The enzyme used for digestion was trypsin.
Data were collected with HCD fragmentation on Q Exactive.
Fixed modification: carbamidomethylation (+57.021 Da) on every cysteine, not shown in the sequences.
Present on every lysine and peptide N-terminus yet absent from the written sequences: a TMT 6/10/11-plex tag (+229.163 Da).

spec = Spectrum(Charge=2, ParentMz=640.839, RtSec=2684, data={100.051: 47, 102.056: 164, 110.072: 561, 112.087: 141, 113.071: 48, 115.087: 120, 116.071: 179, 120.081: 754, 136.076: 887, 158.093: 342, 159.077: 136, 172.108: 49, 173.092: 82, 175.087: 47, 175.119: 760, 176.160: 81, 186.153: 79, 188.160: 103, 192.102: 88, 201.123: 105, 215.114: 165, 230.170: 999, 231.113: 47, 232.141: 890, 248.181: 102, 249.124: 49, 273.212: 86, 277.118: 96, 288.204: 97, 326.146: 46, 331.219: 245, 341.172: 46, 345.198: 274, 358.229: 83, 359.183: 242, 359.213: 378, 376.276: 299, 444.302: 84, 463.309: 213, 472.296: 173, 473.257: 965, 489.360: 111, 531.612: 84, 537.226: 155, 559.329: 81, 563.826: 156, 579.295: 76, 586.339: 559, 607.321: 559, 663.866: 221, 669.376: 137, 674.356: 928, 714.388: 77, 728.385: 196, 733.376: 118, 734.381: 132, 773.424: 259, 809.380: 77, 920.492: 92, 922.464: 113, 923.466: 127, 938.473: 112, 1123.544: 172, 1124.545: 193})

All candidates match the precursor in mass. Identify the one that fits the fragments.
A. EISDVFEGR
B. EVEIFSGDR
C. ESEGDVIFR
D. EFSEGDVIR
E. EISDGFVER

A (EISDVFEGR).

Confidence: high, 99%
Annotation: 102.056 = imm(E), 112.087 = imm(R-NH3), 120.081 = imm(F), 158.093 = y1-NH3, 175.119 = y1, 215.114 = y2-NH3, 230.170 = whole tag, 232.141 = y2, 331.219 = a1, 359.213 = b1, 444.302 = a2, 472.296 = b2, 559.329 = b3, 607.321 = y5, 674.356 = b4, 773.424 = b5, 809.380 = y7, 920.492 = b6, 922.464 = y8, 923.466 = y8 isotope